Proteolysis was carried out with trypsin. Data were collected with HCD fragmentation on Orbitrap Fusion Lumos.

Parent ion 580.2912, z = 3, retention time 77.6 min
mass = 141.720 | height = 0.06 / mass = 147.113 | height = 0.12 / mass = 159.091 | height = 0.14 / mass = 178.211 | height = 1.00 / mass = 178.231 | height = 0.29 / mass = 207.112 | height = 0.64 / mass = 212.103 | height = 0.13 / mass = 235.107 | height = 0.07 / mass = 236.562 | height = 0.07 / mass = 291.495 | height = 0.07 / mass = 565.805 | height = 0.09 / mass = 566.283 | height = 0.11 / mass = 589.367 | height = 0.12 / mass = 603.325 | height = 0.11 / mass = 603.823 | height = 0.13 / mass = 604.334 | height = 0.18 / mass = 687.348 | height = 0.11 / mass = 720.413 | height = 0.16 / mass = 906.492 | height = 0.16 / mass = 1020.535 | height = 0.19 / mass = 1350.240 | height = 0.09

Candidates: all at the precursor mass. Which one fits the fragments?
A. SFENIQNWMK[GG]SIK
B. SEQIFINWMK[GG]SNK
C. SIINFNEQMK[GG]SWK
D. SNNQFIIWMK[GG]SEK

A = SFENIQNWMK[GG]SIK. Matched b and y fragment ions: 6 for A, 1 for B, 1 for C and 1 for D.

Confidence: near certain
Labelled peaks: 147.113: y1, 589.367: y4, 720.413: y5, 906.492: y6, 1020.535: y7, 235.107: b2, 566.283: y8-NH3^2+, 207.112: a2, 159.091: imm(W)